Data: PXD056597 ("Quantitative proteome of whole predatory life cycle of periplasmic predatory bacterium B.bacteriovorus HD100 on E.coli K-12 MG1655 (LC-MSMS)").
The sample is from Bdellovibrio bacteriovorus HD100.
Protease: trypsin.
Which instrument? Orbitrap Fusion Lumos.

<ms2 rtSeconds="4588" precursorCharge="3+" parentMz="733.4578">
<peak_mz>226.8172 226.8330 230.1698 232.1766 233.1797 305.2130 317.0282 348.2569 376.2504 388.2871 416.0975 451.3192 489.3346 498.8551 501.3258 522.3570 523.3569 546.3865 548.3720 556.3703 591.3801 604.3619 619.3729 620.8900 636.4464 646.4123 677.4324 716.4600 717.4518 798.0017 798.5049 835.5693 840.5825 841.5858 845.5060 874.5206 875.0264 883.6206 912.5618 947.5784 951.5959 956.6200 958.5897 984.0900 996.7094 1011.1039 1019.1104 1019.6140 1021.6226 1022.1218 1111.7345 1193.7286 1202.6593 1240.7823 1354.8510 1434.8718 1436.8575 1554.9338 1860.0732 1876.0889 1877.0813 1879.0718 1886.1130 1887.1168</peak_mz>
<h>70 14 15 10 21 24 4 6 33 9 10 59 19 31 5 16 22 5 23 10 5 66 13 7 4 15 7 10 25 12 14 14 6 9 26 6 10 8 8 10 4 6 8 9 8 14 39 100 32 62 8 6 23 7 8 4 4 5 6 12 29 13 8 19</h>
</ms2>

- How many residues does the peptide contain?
  11 residues long.

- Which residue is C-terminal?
  K (lysine).

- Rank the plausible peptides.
    (tmtpro)-AIDIQLEDLK(tmtpro)K(tmtpro): very high, 99%

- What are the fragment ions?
  y1 +K(tmtpro) (451.3192), y2 +K(tmtpro) (883.6206), y3 +L (996.7094), y3^2+ (498.8551), y4 +D (1111.7345), y4^2+ (556.3703), y5 +E (1240.7823), y5^2+ (620.8900), y6^2+ +L (677.4324), y8^2+ +IQ (798.0017), b1 +(tmtpro)-A (376.2504), b2 +I (489.3346), b3 +D (604.3619), b4 +I (717.4518), b5 +Q (845.5060), b6 +L (958.5897), b8 +ED (1202.6593), b10^2+ +LK(tmtpro) (874.5206), a1 (348.2569), cleaved tag (305.2130), y8^2+ iso1 (798.5049), b10^2+ iso1 (875.0264)

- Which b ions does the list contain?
  b1, b2, b3, b4, b5, b6, b8 and b10.

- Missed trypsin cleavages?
  1 skipped, after K10.

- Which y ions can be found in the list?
  y1, y2, y3, y4, y5, y6 and y8.